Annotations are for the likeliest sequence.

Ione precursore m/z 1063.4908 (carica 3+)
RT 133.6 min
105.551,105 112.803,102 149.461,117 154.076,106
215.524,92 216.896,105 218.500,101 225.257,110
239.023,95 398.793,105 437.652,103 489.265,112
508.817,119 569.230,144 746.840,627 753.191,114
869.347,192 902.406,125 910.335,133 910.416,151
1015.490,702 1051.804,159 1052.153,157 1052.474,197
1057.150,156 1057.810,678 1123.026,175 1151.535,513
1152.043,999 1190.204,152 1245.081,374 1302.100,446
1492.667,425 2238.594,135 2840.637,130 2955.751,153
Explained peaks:
* 1492.667 = y14+
* 746.840 = y14++
* 910.416 = y17++
* 1015.490 = y19++
* 1123.026 = y21++
* 1151.535 = y22++
* 569.230 = b5-NH3+
* 869.347 = b7-NH3+
* 1057.150 = prec-H2O+++
* 1152.043 = y22++ isotope
Possible identities:
#1 QTNNQNWGSQPIAQQPLQGGDHSGNYGYK picked at isotope +1, possible, 55%

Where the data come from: Origin (species): Homo sapiens. Recorded for this sample: material: cells; strain: 143B.TK- and its rho0 derivative (mixed); method: SILAC labelling, Q Exactive; silac mix: rho0 cells versus parental 143B.TK- cells; fraction: pH 5. Digestion protease: trypsin. Acquired with HCD fragmentation.